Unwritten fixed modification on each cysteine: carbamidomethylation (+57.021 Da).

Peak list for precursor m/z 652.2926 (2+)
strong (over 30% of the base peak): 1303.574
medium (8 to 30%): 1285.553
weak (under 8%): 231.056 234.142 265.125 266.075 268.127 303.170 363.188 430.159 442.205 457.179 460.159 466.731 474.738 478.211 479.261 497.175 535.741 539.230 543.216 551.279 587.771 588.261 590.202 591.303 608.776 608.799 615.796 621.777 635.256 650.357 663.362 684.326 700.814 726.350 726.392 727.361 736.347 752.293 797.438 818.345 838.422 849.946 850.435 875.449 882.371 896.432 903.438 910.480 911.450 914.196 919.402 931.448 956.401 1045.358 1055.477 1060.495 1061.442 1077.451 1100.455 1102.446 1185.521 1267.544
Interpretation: ENEGFTVTAEGK with a sodium ion in place of a proton (+21.982 Da) (unlocalised)
Conf.: 0.40
Also possible: another sequence or form (0.60)
Measured neutral mass: 1302.571 Da
Annotated peaks: b4 = 430.159; y11^2 = 587.771; y7 = 727.361; y9 = 931.448; y10 = 1060.495; b10 = 1100.455; p = 1303.574

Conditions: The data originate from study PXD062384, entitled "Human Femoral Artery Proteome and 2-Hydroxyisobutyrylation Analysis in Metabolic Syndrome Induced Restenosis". Sampled organism(s): Homo sapiens. Peptides were generated by digestion with trypsin. Instrument = timsTOF Pro. Processing: isotope clusters collapsed and converted to charge 1; other peaks left as measured.